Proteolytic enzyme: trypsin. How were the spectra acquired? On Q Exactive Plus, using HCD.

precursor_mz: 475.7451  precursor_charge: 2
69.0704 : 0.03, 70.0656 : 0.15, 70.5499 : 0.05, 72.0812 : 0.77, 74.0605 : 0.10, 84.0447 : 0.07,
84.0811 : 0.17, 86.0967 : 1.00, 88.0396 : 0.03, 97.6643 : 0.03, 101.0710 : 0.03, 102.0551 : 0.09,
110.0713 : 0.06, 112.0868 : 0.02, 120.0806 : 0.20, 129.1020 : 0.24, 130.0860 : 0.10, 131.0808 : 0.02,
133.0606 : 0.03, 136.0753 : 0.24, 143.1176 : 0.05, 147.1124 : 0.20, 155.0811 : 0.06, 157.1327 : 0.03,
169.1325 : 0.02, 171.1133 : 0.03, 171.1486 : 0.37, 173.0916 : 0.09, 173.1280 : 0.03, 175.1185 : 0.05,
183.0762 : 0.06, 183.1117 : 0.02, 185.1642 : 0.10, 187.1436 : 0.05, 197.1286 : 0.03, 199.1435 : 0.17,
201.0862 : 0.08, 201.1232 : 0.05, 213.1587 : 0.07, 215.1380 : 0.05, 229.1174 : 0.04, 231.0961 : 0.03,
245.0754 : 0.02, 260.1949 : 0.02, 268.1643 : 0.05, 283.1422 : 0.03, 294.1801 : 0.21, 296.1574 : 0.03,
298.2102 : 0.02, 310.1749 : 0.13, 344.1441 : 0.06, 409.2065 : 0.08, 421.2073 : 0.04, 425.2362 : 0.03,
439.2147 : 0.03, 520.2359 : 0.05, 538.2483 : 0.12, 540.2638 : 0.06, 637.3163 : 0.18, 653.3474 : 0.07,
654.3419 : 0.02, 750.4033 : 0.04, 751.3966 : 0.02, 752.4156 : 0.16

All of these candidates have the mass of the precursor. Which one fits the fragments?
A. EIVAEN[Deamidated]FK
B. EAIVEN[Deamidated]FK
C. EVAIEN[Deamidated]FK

Choice B (EAIVEN[Deamidated]FK).

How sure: 0.99
Peak identities:
mz,ion
147.1124,y1 +K
294.1801,y2 +F
409.2065,y3 +N[Deamidated]
538.2483,y4 +E
637.3163,y5 +V
750.4033,y6 +I
201.0862,b2 +EA
129.1020,y1-H2O
130.0860,y1-NH3
520.2359,y4-H2O
183.0762,b2-H2O
296.1574,b3-H2O
102.0551,a1
173.0916,a2
185.1642,int(IV-CO)
201.1232,int(VE-CO)
213.1587,int(IV)
229.1174,int(VE)
245.0754,int(EN[Deamidated])
344.1441,int(VEN[Deamidated])
72.0812,imm V
84.0447,imm E-H2O
84.0811,imm K-NH3
86.0967,imm L/I
120.0806,imm F